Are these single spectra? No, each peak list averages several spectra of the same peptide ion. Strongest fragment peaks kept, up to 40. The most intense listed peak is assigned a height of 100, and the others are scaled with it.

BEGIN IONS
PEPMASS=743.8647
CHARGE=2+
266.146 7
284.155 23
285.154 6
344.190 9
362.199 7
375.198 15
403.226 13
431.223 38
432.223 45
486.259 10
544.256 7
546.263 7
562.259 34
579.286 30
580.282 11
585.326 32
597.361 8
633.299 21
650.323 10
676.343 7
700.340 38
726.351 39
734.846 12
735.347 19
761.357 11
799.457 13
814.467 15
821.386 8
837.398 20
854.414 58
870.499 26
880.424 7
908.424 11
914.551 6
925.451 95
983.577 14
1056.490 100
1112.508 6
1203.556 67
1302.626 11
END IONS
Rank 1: SPVFMAQFFGPMK
Confidence in the match: 0.99
Theoretical neutral mass: 1485.7149 Da | Cleavages seen: 10 of 12
Assignments:
m/z 266.146: b3-H2O
m/z 284.155: b3
m/z 285.154: b3 isotope
m/z 344.190: PVF internal
m/z 375.198: y3
m/z 403.226: a4
m/z 431.223: b4
m/z 432.223: y4
m/z 544.256: b5-H2O
m/z 546.263: PVFMA internal
m/z 562.259: b5
m/z 579.286: y5
m/z 580.282: y5 isotope
m/z 633.299: b6
m/z 700.340: y12²⁺
m/z 726.351: y6
m/z 734.846: parent-H2O²⁺
m/z 735.347: parent-NH3²⁺
m/z 761.357: b7
m/z 854.414: y7
m/z 880.424: a8
m/z 908.424: b8
m/z 925.451: y8
m/z 1056.490: y9
m/z 1112.508: b10
m/z 1203.556: y10
m/z 1302.626: y11

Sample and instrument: Organism: Zea mays. The fragments were produced by CID.